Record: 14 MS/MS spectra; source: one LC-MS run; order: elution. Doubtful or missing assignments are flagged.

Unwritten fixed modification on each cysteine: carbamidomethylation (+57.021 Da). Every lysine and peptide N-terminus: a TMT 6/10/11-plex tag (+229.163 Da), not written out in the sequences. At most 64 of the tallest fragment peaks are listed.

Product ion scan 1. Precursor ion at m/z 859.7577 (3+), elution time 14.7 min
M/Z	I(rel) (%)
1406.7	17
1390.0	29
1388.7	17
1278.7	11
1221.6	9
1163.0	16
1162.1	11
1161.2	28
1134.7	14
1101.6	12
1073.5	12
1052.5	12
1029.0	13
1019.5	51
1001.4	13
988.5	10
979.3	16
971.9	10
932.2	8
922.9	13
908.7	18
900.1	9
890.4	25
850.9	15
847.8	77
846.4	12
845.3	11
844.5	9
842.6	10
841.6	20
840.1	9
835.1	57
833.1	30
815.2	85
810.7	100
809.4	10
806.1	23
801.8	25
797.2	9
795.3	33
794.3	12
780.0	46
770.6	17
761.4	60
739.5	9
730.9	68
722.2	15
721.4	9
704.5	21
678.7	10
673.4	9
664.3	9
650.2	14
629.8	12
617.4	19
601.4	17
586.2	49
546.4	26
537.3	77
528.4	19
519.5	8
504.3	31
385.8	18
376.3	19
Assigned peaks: 376.3 = y1 +K, 504.3 = y2 +Q, 617.4 = y3 +L, 704.5 = y4 +S, 1019.5 = y7 +EEG, 1134.7 = y8 +D, 1221.6 = y9 +S, 1278.7 = y10 +G, 1406.7 = y11 +Q, 586.2 = b6++, 650.2 = b7++ +Q, 678.7 = b8++ +G, 722.2 = b9++ +S, 780.0 = b10++ +D, 844.5 = b11++ +E, 1101.6 = b16++, 1388.7 = y11-H2O, 846.4 = y14-H2O++, 385.8 = b3-H3PO4++, 1073.5 = b6-H3PO4, 537.3 = b6-H3PO4++, 601.4 = b7-H3PO4++, 629.8 = b8-H3PO4++, 730.9 = b10-H3PO4++, 795.3 = b11-H3PO4++, 900.1 = b12-H2O++, 932.2 = b14-H3PO4++, 971.9 = b14-H2O++, 988.5 = b15-H3PO4++, 1052.5 = b16-H3PO4++, 673.4 = b9-H3PO4++ or a2, 761.4 = y5 or y12++, 890.4 = y6 or y15-H3PO4++
What it could be:
  KNS[Phospho]STDQGSDEEGSLQK [0.70]
  KNSST[Phospho]DQGSDEEGSLQK [0.15]
  KNSS[Phospho]TDQGSDEEGSLQK [0.15]
Too few site-determining ions to place the modification firmly.
Protein match: General transcription factor 3C polypeptide 1 (GTF3C1, Q12789)
Location: 1060-1076

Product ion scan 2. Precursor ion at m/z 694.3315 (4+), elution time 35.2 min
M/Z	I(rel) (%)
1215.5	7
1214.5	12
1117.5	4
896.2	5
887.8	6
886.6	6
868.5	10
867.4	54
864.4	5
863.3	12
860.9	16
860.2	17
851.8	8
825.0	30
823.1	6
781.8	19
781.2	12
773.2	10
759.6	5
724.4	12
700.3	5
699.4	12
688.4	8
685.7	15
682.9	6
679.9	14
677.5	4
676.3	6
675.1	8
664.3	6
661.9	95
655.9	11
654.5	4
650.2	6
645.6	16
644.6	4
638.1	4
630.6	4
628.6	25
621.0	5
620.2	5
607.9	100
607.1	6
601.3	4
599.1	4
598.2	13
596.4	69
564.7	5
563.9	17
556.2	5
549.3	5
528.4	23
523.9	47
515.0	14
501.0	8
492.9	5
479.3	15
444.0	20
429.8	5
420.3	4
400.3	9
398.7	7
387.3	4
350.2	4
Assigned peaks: 863.3 = y8, 501.0 = y9++ +H, 781.8 = y14++, 825.0 = y15++ +S, 860.2 = y16++ +A, 896.2 = y17++ +A, 563.9 = b9++, 724.4 = b12++ +SYA, 549.3 = y5-H2O, 886.6 = b7-H3PO4, 479.3 = y4-NH3 or b8-H3PO4++, 528.4 = b3-H2O or b8++, 864.4 = y8 M+1
What it could be:
  TQSS[Phospho]ASLAASYAAQQHPQAAASYR [0.35]
  TQS[Phospho]SASLAASYAAQQHPQAAASYR [0.30]
  TQSSAS[Phospho]LAASYAAQQHPQAAASYR [0.25]
  T[Phospho]QSSASLAASYAAQQHPQAAASYR [0.10]
Too few site-determining ions to place the modification firmly.
Protein match: RNA-binding protein 14 (RBM14, Q96PK6)
Location: 518-541

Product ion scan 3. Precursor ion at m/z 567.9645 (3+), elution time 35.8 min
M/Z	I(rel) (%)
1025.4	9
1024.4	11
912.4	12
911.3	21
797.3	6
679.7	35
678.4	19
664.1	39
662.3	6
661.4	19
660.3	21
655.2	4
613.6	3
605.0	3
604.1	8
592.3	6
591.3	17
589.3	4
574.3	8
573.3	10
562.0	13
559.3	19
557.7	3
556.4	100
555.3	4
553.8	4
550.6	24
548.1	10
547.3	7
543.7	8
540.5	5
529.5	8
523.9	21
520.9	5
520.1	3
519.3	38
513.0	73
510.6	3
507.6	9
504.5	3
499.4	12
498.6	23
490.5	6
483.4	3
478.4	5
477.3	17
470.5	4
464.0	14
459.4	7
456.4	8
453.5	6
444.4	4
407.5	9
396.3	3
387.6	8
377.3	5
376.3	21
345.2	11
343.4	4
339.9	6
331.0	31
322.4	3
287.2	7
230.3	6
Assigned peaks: 376.3 = y1 +K, 477.3 = y2 +T, 591.3 = y3 +N, 678.4 = y4 +S, 396.3 = y5++ +I, 343.4 = b1 +I, 797.3 = b5, 911.3 = b6 +N, 456.4 = b6++, 1024.4 = b7 +I, 513.0 = b7++, 556.4 = b8++ +S, 664.1 = b10++ +NT, 573.3 = y3-H2O, 660.3 = y4-H2O, 559.3 = y8-H3PO4++, 407.5 = b6-H3PO4++, 464.0 = b7-H3PO4++, 547.3 = b8-H2O++, 562.0 = parent-H2O+++, 377.3 = y1 M+1, 478.4 = y2 M+1, 592.3 = y3 M+1, 912.4 = b6 M+1, 1025.4 = b7 M+1
What it could be:
  IGST[Phospho]ENISNTK [0.55]
  IGS[Phospho]TENISNTK [0.45]
Too few site-determining ions to place the modification firmly.
Protein match: E3 ubiquitin-protein ligase RBBP6 (RBBP6, Q7Z6E9)
Location: 1219-1229

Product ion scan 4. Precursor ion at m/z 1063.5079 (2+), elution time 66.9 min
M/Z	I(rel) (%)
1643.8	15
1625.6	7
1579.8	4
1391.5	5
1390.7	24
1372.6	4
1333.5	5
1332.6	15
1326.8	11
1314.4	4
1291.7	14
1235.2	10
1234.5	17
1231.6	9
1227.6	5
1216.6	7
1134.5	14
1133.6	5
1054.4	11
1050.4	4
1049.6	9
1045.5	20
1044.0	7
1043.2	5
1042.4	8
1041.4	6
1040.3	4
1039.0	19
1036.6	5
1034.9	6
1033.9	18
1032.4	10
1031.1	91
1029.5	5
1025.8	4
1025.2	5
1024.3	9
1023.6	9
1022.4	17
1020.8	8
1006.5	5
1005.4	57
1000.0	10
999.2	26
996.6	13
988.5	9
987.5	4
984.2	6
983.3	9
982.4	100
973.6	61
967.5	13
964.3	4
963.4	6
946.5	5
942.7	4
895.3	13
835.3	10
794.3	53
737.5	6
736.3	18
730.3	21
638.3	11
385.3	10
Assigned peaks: 385.3 = y3 +PLR, 736.3 = y6 +PSS[Phospho], 835.3 = y7 +V, 1134.5 = y10 +GLE, 1231.6 = y11 +P, 1332.6 = y12 +T, 794.3 = b6, 895.3 = b7 +T, 1291.7 = b11, 1390.7 = b12 +V, 638.3 = y6-H3PO4, 946.5 = y8-H2O, 1036.6 = y10-H3PO4, 1133.6 = y11-H3PO4, 1234.5 = y12-H3PO4, 1372.6 = b12-H2O, 1643.8 = b15-H3PO4, 1054.4 = parent-H2O++, 1333.5 = y12 M+1, 1391.5 = b12 M+1
What it could be:
  SM[Oxidation]GTGDTPGLEVPSS[Phospho]PLR [0.75]
  SM[Oxidation]GTGDTPGLEVPS[Phospho]SPLR [0.15]
Too few site-determining ions to place the modification firmly.
Protein match: Zinc finger C3HC-type protein 1 (ZC3HC1, Q86WB0)
Location: 381-398

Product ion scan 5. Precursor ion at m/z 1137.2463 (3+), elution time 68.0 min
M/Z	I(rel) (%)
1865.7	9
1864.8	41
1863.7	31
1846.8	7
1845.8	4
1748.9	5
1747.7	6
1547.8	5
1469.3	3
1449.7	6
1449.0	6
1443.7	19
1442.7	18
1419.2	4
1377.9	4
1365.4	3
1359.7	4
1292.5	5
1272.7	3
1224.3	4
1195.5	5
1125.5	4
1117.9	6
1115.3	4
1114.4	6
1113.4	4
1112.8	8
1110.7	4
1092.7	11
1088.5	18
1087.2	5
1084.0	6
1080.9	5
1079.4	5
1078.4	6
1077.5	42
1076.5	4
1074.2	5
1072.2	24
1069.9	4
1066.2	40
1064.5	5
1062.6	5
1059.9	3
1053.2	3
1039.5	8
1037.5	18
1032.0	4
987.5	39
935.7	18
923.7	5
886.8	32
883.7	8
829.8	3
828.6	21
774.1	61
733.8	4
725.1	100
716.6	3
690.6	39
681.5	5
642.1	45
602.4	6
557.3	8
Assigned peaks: 602.4 = y3 +PEK, 828.6 = y5 +PE, 642.1 = y7++ +PK, 1449.7 = y8 +S[Phospho], 774.1 = y9++ +P, 935.7 = y12++ +PLI, 557.3 = b4, 1114.4 = b11, 1272.7 = b13 +GT, 1359.7 = b14 +S, 1863.7 = b18, 1112.8 = b21++ +PS[Phospho]P, 1442.7 = b15-H3PO4, 1845.8 = b18-H2O, 725.1 = y9-H3PO4++ or b6, 829.8 = y5 M+1, 1115.3 = b11 M+1, 1864.8 = b18 M+1
What it could be:
  NAAAPAASSGSGTST[Phospho]PLIPS[Phospho]PKPEPEK [0.75]
  NAAAPAASSGSGTS[Phospho]TPLIPS[Phospho]PKPEPEK [0.10]
  something else [0.15]
Too few site-determining ions to place the modification firmly.
Protein match: Zinc finger homeobox protein 4 (ZFHX4, Q86UP3)
Location: 2330-2356

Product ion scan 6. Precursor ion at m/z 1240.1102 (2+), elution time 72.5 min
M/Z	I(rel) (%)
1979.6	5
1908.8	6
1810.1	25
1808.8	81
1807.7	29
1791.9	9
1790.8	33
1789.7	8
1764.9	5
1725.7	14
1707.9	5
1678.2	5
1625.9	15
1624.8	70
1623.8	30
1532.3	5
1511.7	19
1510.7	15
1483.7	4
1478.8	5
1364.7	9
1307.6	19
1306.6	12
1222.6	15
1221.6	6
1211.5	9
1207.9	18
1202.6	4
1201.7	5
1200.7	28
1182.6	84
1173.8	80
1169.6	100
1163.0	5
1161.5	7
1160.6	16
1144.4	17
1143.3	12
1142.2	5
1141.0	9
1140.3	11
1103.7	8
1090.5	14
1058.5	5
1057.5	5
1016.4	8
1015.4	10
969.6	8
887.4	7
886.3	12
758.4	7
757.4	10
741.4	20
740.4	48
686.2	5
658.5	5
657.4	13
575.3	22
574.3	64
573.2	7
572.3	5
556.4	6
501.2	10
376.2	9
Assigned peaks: 376.2 = y1 +K, 574.3 = y3 +PT, 969.6 = y6 +LTT[Phospho], 1173.8 = y8 +GF, 1090.5 = y18++, 501.2 = b3 +AAE, 572.3 = b4 +A, 686.2 = b6 +GG, 757.4 = b7 +A, 886.3 = b8 +E, 1015.4 = b9 +E, 1306.6 = b11 +QY, 1510.7 = b13 +GF, 1623.8 = b14 +L, 556.4 = y3-H2O, 657.4 = y4-H3PO4, 1624.8 = y12-H3PO4, 1810.1 = y15-H3PO4, 1707.9 = b15-NH3, 1807.7 = b16-H3PO4, 575.3 = y3 M+1, 887.4 = b8 M+1, 1016.4 = b9 M+1, 1625.9 = y12-H3PO4 M+1
What it could be:
  AAEAGGAEEQYGFLTT[Phospho]PTK [0.90]
  AAEAGGAEEQYGFLT[Phospho]TPTK [0.05]
Too few site-determining ions to place the modification firmly.
PTMs: phosphorylation on T16
Protein match: Microtubule-associated protein 1B (MAP1B, P46821)
Location: 1052-1070

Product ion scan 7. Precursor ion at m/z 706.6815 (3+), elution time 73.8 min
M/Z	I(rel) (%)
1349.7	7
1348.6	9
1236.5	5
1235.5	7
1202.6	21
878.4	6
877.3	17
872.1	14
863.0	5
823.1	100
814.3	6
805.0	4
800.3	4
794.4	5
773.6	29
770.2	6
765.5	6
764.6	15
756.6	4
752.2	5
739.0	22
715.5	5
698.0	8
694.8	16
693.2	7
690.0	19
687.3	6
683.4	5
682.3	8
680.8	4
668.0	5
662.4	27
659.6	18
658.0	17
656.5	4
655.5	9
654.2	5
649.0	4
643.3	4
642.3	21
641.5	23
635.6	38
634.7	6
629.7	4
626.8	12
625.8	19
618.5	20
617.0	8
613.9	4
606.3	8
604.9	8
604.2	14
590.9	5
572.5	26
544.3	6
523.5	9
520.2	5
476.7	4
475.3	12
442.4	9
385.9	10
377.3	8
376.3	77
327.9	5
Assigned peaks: 376.3 = y1 +K, 475.3 = y2 +V, 770.2 = y4 +QS[Phospho], 385.9 = y4++, 442.4 = y5++ +L, 572.5 = y7++ +PY, 606.3 = b3 +YNV, 693.2 = b4 +S, 794.4 = b5 +T, 1235.5 = b8 +T[Phospho]PY, 618.5 = b8++, 1348.6 = b9 +L, 739.0 = b10++ +Q, 872.1 = b12++ +S[Phospho]V, 544.3 = y3-H3PO4, 613.9 = y8-H3PO4++, 625.8 = b9-H3PO4++, 690.0 = b10-H3PO4++, 773.6 = b11-H3PO4++, 523.5 = y7-H3PO4++ or y6++, 377.3 = y1 M+1, 1236.5 = b8 M+1, 1349.7 = b9 M+1
What it could be:
  YNVSTT[Phospho]PYLQS[Phospho]VK [0.95]
PTMs: phosphorylation on T6 and phosphorylation on S11
Protein match: Cytoskeleton-associated protein 2 (CKAP2, Q8WWK9)
Location: 592-604

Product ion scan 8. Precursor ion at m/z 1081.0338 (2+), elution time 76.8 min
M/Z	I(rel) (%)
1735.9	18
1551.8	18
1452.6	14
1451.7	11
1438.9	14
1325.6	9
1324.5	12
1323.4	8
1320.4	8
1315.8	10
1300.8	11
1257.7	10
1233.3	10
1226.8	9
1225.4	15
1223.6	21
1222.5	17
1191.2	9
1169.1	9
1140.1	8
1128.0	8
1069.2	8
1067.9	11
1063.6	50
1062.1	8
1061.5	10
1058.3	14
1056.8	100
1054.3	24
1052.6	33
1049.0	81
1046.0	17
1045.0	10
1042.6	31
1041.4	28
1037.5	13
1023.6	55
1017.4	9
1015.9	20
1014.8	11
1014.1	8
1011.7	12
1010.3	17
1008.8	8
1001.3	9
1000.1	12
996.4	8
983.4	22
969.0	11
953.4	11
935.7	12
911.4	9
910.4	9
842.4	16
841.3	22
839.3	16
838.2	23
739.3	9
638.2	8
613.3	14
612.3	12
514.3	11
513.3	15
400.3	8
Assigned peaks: 638.2 = y6, 739.3 = y7 +T, 838.2 = y8 +V, 953.4 = y9 +D, 1233.3 = y11 +LS[Phospho], 1320.4 = y12 +S, 400.3 = b2 +VA, 513.3 = b3 +L, 612.3 = b4 +V, 841.3 = b6 +ND, 1041.4 = b8 +SL, 1323.4 = b10 +S[Phospho]D, 1222.5 = y12-H3PO4, 1451.7 = y14-H3PO4, 910.4 = b7-H2O, 1023.6 = b8-H2O, 1225.4 = b10-H3PO4, 1324.5 = b11-H3PO4, 839.3 = y8 M+1, 1325.6 = b11-H3PO4 M+1
What it could be:
  VALVNDSLS[Phospho]DVTSTTSSR [0.90]
  VALVNDS[Phospho]LSDVTSTTSSR [0.05]
Too few site-determining ions to place the modification firmly.
PTMs: phosphorylation on S9
Protein match: Zinc finger CCCH-type antiviral protein 1 (ZC3HAV1, Q7Z2W4)
Location: 486-503

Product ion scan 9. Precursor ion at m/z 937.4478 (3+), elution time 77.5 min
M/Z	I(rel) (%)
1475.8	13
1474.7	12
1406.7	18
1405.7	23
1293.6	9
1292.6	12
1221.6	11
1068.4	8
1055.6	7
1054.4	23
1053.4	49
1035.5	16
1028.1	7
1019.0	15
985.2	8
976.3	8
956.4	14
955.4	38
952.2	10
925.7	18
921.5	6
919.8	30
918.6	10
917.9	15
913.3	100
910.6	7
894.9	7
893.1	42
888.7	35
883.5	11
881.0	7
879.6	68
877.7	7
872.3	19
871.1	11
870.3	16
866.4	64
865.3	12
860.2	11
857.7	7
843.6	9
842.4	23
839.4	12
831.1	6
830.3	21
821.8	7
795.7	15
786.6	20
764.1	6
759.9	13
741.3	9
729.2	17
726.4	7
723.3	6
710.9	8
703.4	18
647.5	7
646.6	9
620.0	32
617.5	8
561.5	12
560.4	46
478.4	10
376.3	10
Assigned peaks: 376.3 = y1 +K, 560.4 = y3 +PS, 741.3 = y4 +T[Phospho], 842.4 = y5 +T, 955.4 = y6 +L, 478.4 = y6++, 620.0 = y9++ +PSV, 759.9 = y11++ +LS[Phospho], 795.7 = y12++ +A, 764.1 = b5, 865.3 = b6 +T, 952.2 = b7 +S, 1053.4 = b8 +T, 1292.6 = b11 +PAA, 646.6 = b11++, 985.2 = b17++, 723.3 = y4-H2O, 857.7 = y6-H3PO4, 710.9 = y11-H3PO4++, 821.8 = y13-H2O++, 881.0 = y15-H3PO4++, 1474.7 = b13-H3PO4, 703.4 = b12++ or y10++, 879.6 = y14++ or b16-H3PO4++, 1035.5 = b18++ or b8-H2O, 1221.6 = b10 or y9-NH3, 1405.7 = y10 or b12, 561.5 = y3 M+1, 956.4 = y6 M+1, 1293.6 = b11 M+1, 1475.8 = b13-H3PO4 M+1
What it could be:
  DSM[Oxidation]NATSTPAALS[Phospho]PSVLTT[Phospho]PSK [0.95]
PTMs: oxidation on M3, phosphorylation on S13 and phosphorylation on T19
Protein match: Protein HIRA (HIRA, P54198)
Location: 537-558

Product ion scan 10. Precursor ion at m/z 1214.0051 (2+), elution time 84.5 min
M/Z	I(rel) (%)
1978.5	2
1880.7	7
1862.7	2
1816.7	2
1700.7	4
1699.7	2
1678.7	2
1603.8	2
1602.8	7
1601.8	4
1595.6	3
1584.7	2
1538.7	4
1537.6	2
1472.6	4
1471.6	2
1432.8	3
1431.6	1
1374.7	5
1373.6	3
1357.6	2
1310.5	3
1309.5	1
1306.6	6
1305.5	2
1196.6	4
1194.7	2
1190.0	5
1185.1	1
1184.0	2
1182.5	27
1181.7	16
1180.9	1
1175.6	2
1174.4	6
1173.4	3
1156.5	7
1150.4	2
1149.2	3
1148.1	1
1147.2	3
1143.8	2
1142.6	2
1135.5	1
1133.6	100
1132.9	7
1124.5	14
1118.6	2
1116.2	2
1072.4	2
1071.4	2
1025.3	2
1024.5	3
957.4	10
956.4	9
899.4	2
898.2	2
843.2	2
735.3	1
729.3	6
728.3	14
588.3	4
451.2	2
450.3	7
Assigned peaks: 450.3 = y3 +FQR, 728.3 = y5 +YD, 843.2 = y6 +D, 956.4 = y7 +L, 1071.4 = y8 +D, 1472.6 = y11 +S[Phospho]SF, 588.3 = b4, 735.3 = b5 +M[Oxidation], 1471.6 = b11, 1584.7 = b12 +L, 1699.7 = b13 +D, 1862.7 = b14 +Y, 1374.7 = y11-H3PO4, 1431.6 = y12-H3PO4, 1024.5 = b8-H3PO4, 1373.6 = b11-H3PO4, 1601.8 = b13-H3PO4, 451.2 = y3 M+1, 729.3 = y5 M+1, 1025.3 = b8-H3PO4 M+1
What it could be:
  SAAEM[Oxidation]YGS[Phospho]SFDLDYDFQR [0.80]
  SAAEM[Oxidation]YGSS[Phospho]FDLDYDFQR [0.10]
Too few site-determining ions to place the modification firmly.
Protein match: Isoform C1 of Heterogeneous nuclear ribonucleoproteins C1/C2 (HNRNPC, P07910-2)
Location: 100-117

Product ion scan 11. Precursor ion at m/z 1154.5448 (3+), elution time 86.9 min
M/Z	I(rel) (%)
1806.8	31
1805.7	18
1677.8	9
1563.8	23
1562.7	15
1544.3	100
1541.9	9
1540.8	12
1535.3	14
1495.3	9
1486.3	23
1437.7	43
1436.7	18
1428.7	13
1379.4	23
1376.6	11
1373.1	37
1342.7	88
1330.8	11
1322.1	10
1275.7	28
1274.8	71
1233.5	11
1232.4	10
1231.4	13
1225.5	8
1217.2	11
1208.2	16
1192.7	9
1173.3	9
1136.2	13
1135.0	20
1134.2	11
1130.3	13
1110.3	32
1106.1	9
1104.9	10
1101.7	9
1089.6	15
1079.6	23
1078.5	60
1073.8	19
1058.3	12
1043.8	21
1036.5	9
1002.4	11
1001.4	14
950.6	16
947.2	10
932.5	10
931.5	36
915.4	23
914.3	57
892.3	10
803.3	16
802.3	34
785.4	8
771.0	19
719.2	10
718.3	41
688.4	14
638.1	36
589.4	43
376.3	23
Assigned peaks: 376.3 = y1 +K, 589.4 = y3 +NV, 688.4 = y4 +V, 802.3 = y5 +N, 931.5 = y6 +E, 1078.5 = y7 +F, 638.1 = y9++ +PV, 950.6 = y14++, 1043.8 = y15++ +W, 1231.4 = y20++, 1373.1 = y23++ +PVS, 718.3 = b4, 914.3 = b6 +PV, 1001.4 = b7 +S, 1058.3 = b8 +G, 1376.6 = b12, 1562.7 = b13 +W, 1677.8 = b14 +D, 1805.7 = b15 +Q, 1192.7 = b20++, 1330.8 = b22++ +FE, 785.4 = y5-NH3, 1110.3 = y18-H3PO4++, 1225.5 = y21-H3PO4++, 1134.2 = b19-H2O++, 1217.2 = b21-H3PO4++, 1274.8 = y9 or y21++, 719.2 = b4 M+1, 803.3 = y5 M+1, 915.4 = b6 M+1, 932.5 = y6 M+1, 1002.4 = b7 M+1, 1079.6 = y7 M+1
What it could be:
  TEEEPVSGSSGSWDQS[Phospho]SQPVFENVNVK [0.50]
  TEEEPVSGSSGSWDQSS[Phospho]QPVFENVNVK [0.45]
Too few site-determining ions to place the modification firmly.
Protein match: BRCA1-A complex subunit RAP80 (UIMC1, Q96RL1)
Location: 189-215

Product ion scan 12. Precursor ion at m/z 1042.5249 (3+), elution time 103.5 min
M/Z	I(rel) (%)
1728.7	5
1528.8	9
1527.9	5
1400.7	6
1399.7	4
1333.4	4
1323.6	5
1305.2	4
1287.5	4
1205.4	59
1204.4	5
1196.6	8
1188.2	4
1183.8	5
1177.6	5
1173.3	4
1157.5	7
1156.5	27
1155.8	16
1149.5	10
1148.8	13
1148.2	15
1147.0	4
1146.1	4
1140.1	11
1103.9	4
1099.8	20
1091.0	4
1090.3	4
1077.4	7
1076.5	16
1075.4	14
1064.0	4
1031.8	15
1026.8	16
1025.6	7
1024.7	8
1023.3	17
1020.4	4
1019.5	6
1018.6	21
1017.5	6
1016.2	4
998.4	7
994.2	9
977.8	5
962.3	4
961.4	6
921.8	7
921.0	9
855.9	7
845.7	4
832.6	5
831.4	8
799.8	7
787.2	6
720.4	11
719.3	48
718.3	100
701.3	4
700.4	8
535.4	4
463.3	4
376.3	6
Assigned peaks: 376.3 = y1 +K, 463.3 = y2 +S, 718.3 = y5 +PSA, 831.4 = y6 +L, 1017.5 = y8 +DA, 799.8 = y13++, 787.2 = b5, 961.4 = b7 +SS, 1075.4 = b8 +N, 1399.7 = b11 +PNL, 1148.2 = b19++, 1155.8 = b20-H3PO4++, 700.4 = y5-H2O or b11++, 719.3 = y5 M+1, 832.6 = y6 M+1, 962.3 = b7 M+1
What it could be:
  LEDAESSNPNLQSLLS[Phospho]TDALPSASK [0.35]
  LEDAESSNPNLQS[Phospho]LLSTDALPSASK [0.35]
  LEDAESSNPNLQSLLST[Phospho]DALPSASK [0.25]
Too few site-determining ions to place the modification firmly.
Protein match: Histone chaperone ASF1A (ASF1A, Q9Y294)
Location: 160-184

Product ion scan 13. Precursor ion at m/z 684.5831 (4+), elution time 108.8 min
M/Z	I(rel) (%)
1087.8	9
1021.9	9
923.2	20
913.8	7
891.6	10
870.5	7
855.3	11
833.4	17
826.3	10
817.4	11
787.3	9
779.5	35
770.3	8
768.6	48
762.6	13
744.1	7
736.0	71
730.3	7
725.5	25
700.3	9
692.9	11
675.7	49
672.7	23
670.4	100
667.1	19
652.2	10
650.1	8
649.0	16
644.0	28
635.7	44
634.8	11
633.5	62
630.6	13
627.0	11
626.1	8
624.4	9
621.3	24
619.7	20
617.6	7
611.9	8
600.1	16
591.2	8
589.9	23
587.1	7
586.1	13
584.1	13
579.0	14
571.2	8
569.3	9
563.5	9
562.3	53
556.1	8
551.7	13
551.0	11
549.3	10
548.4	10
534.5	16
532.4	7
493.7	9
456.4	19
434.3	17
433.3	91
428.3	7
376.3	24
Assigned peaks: 376.3 = y1 +K, 433.3 = y2 +G, 562.3 = y3 +E, 675.7 = y4 +L, 891.6 = y6 +SE, 532.4 = y8++ +AT, 633.5 = y10++ +SD, 725.5 = y12++ +AI, 826.3 = y14++ +DS, 456.4 = b2 +II, 736.0 = b11++, 779.5 = b12++ +S, 923.2 = b15++ +DAT, 1087.8 = b18++ +SEL, 630.6 = b10-H3PO4++, 670.4 = b10-H2O++, 730.3 = b12-H3PO4++, 434.3 = y2 M+1
What it could be:
  IISENS[Phospho]MDSAISDATSELEGK [0.65]
  IIS[Phospho]ENSMDSAISDATSELEGK [0.35]
Too few site-determining ions to place the modification firmly.
Protein match: Histone-lysine N-methyltransferase SETD2 (SETD2, Q9BYW2)
Location: 1883-1903

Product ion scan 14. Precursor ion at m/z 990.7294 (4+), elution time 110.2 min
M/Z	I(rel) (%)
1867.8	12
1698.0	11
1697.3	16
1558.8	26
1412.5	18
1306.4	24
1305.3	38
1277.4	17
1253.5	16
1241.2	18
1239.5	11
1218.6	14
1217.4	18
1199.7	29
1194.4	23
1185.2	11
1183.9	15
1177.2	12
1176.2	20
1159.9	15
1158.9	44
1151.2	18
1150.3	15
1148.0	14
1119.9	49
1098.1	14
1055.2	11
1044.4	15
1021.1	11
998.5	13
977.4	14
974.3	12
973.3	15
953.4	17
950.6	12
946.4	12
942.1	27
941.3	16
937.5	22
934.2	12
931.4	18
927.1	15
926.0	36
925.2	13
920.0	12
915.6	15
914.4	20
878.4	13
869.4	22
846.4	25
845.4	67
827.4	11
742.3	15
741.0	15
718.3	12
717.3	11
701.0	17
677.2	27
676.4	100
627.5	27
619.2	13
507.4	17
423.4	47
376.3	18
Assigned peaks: 376.3 = y1 +K, 619.2 = y3 +NE, 845.4 = y5 +PE, 423.4 = y5++, 676.4 = y9++, 741.0 = y10++ +E, 914.4 = b6, 1867.8 = b15, 1055.2 = b17++ +LQ, 1119.9 = b18++ +E, 1176.2 = b19++ +I, 1305.3 = b21++ +EE, 1253.5 = y9-H3PO4, 1199.7 = b9-H2O, 827.4 = y5-H2O or b13++, 846.4 = y5 M+1
What it could be:
  ETINNLDTSSSDFTILQEIEEPS[Phospho]LEPENEK [0.90]
PTMs: phosphorylation on S23
Protein match: Scaffold attachment factor B1 (SAFB, Q15424)
Location: 187-216

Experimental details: The sample analysed here came from Homo sapiens. The sample: strain: HEK293T; material: cells; extract: phosphopeptide enrichment (Fe-NTA); fraction: 5. For digestion, trypsin was used. MS instrument: Orbitrap Fusion Lumos | fragmentation: CID. Fragments were measured at unit resolution, so match them within 0.5 m/z.